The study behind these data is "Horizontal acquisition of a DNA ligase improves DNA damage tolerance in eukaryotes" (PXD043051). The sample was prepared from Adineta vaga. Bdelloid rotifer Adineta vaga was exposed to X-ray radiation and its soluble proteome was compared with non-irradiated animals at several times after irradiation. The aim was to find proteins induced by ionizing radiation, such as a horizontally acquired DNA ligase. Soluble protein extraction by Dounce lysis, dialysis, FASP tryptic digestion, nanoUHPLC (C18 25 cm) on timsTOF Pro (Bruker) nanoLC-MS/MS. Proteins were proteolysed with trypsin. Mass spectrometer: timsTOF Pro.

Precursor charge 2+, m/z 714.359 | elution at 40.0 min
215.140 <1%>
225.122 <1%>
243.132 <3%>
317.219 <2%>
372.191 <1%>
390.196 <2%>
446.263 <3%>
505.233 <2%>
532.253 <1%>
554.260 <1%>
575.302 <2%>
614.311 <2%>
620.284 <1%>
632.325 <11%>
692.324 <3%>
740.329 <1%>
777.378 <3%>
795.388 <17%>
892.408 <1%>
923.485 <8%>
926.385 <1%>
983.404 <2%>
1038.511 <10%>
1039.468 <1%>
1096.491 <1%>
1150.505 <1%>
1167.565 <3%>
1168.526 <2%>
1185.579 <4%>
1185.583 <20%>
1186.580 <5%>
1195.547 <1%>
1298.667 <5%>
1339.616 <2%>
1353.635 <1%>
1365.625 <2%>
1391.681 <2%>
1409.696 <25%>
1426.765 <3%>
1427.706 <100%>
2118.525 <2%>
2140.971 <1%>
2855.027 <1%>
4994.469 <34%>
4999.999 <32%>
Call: EIFDKYGEEGLK
Certainty: confident
Elemental formula: C65H98N14O22 | Calculated mass: 1426.6980 Da
Peaks accounted for: a2 215.140, b2-H2O 225.122, b2 243.132, y3 317.219, b3-H2O 372.191, b3 390.196, y4 446.263, b4 505.233, FDKY internal 554.260, y5 575.302, y6-H2O 614.311, y6 632.325, y7-H2O 777.378, y7 795.388, y8 923.485, y9 1038.511, b10-H2O 1150.505, y10-H2O 1167.565, b10 1168.526, y10 1185.579, y10 isotope 1186.580, y11 1298.667, prec 1427.706